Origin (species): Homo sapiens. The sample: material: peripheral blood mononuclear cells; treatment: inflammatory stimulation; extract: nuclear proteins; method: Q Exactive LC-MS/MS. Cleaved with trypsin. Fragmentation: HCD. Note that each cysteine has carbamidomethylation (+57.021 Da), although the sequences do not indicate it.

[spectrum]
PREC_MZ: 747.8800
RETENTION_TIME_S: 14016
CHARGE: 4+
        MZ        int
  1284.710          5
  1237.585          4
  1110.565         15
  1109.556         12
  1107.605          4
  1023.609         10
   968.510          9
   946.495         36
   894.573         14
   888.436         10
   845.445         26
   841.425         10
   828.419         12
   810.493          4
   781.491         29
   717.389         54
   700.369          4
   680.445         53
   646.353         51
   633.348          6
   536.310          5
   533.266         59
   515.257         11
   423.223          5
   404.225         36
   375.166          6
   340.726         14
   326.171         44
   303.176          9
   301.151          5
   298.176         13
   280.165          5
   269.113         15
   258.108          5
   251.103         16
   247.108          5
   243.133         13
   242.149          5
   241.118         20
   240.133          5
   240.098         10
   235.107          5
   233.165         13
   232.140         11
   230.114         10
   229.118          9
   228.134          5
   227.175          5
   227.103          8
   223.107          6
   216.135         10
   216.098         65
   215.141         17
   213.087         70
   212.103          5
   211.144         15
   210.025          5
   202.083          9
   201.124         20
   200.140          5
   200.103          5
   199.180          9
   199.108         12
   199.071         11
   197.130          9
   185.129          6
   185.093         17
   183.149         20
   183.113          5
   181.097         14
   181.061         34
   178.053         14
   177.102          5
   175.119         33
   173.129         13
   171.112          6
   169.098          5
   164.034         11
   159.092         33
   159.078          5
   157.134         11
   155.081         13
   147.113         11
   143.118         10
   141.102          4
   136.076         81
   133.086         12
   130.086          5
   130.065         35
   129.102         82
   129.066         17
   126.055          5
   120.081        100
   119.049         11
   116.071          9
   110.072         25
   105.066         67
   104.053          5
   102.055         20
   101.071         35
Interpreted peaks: y1 175.12, y2 232.14, y3 303.18, y4 404.23, y5 533.27, y6 646.35, y7 717.39, y8 845.45, y8(2+) 423.22, y9 946.50, y10 1109.56, b2 216.10, y5-18 515.26, y7-17 700.37, y8-17 828.42, b2-17 199.07, internal TAG-18 212.10, internal TAG 230.11, internal PIS-18 280.17, internal PIS 298.18, internal TQA 301.15, internal PDL 326.17, internal PDLPI 536.31, Imm-Q 101.07, Imm-E 102.06, Imm-Y 136.08, Imm-W 159.09, y10 M+1 1110.57
Best candidate: SQPDLPISKIDQ[Deamidated]WLEQYTQAIETAGR (45%); alternatively SQPDLPISKIDQWLEQ[Deamidated]YTQAIETAGR (35%); alternatively SQPDLPISKIDQWLEQYTQAIETAGR as its M+1 isotope (5%)
Neutral mass: 2987.491 Da